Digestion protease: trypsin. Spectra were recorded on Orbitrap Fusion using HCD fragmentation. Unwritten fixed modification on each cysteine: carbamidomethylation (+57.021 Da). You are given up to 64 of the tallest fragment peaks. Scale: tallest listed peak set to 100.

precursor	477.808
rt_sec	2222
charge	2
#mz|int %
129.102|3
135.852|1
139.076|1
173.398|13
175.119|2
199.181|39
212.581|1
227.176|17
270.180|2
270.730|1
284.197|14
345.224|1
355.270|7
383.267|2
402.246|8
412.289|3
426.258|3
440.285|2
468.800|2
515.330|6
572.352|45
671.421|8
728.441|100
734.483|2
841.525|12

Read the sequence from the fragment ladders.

Precursor record: m/z 477.808 | charge 2+ | neutral mass 953.601 Da.

Start at 19.018 (water plus a proton) and follow the y series from the C-terminus:
y1 175.119: +156.101 = R
y3 345.224: +170.105 = a gap (could be A + V, or G + L/I, in either order)
y4 402.246: +57.022 = G
y5 515.330: +113.084 = L/I
y6 572.352: +57.022 = G
y7 671.421: +99.069 = V
y8 728.441: +57.020 = G
y9 841.525: +113.084 = L/I
Delta mass, final y ion to intact peptide (MH+): 113.08 = L/I

The b ions, taken from the N-terminus, build up from a proton (1.007):
b2 227.176: +226.169 = a gap consistent with L/I + L/I
b3 284.197: +57.021 = G
b4 383.267: +99.070 = V
b5 440.285: +57.018 = G

Putting the steps together: LLGVGLG{170.105}R. This is not a full sequence. L is written for L/I.

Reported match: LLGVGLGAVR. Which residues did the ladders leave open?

Gap 170.105 -> AV (170.106)
The peptide's calculated mass is 953.602 Da.

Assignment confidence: confident, 99%
Fragment assignments: 175.119 y1 +R, 345.224 y3 +AV, 402.246 y4 +G, 515.330 y5 +L, 572.352 y6 +G, 671.421 y7 +V, 728.441 y8 +G, 841.525 y9 +L, 227.176 b2 +LL, 284.197 b3 +G, 383.267 b4 +V, 440.285 b5 +G, 199.181 a2, 355.270 a4, 412.289 a5, 468.800 precursor-H2O^2+, 270.180 internal LGV